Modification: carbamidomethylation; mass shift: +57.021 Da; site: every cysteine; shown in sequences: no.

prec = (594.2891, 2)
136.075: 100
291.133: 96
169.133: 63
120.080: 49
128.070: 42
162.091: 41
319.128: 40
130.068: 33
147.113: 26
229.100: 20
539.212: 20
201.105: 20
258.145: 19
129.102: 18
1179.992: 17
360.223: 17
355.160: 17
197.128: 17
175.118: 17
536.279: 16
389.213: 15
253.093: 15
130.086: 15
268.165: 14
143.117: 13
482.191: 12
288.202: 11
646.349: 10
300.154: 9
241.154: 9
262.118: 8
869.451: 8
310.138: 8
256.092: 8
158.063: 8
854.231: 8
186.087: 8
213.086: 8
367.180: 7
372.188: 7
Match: (+26.02)-YEYGIFNQK - 90%
Monoisotopic mass: 1186.5659 Da; Explained intensity: 55%; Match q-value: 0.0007; Protein: Glycogen phosphorylase, liver form (PYGL, P06737); Protein's organism: Homo sapiens; Neutral mass: 1186.564 Da; Stretches of unproven order: Y1-E2, N7-Q8
Ions assigned: {"120.08": "imm. F", "129.10": "y1-H2O", "130.09": "y1-NH3", "136.08": "imm. Y", "147.11": "y1", "162.09": "a1", "258.15": "y2-NH3", "262.12": "int(FN)", "291.13": "a2", "319.13": "b2", "372.19": "y3-NH3", "389.21": "y3", "482.19": "b3", "536.28": "y4", "539.21": "b4", "869.45": "y7"}

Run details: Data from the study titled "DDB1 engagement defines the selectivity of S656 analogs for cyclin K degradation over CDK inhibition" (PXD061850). Derived from Homo sapiens. The sample: strain: OCI-AML5; material: cells. The peptides result from digestion with trypsin. Acquisition details: instrument Q Exactive HF, fragmentation HCD.